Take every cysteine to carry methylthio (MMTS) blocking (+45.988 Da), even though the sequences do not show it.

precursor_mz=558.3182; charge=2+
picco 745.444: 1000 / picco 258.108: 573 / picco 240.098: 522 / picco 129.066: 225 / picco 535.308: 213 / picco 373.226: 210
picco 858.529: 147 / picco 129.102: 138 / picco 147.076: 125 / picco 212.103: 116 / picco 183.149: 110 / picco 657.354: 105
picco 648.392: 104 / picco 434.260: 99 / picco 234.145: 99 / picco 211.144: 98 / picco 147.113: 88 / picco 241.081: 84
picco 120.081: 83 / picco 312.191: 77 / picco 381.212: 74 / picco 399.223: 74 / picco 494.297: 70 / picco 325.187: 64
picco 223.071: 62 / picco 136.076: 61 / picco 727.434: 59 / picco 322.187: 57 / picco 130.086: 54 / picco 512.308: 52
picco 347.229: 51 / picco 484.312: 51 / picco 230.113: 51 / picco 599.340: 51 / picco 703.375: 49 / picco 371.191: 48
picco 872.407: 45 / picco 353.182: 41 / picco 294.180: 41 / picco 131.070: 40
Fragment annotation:
y_1+ 147.113
y_2+ 234.145
y_3+ 347.229
y_4+ 434.260
y_5+ 535.308
y_6+ 648.392
y_7+ 745.444
y_7++ 373.226
y_8+ 858.529
b_2+ 258.108
b_3+ 371.191
y_1-H2O+ 129.102
y_1-NH3+ 130.086
y_7-H2O+ 727.434
b_2-H2O+ 240.098
b_2-NH3+ 241.081
b_3-H2O+ 353.182
a_2+ 230.113
internal-IP-CO 183.149
internal-IP 211.144
internal-PLT-H2O 294.180
internal-PLT 312.191
internal-PLTS 399.223
internal-PLTSL 512.308
internal-PLTSLS 599.340
Sequences that fit:
* EQIPLTSLSK, 0.99
Elemental formula: C49H86N12O17 | Calculated monoisotopic mass: 1114.6234 Da | Precursor mass error: -1.4 ppm | Explained intensity: 77% | Backbone bonds with an ion: 8 of 9 | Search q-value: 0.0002 | From protein: Eukaryotic translation initiation factor 3 subunit D (AXG93_4794s1230, A0A176VGQ9) | Residues: 172-181 | Termini: one end was not made by the enzyme | Order not shown by the fragments: E1-Q2

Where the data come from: The sample analysed here came from Marchantia polymorpha. The enzyme used for digestion was trypsin. Recorded with HCD fragmentation (instrument: Orbitrap Exploris 480).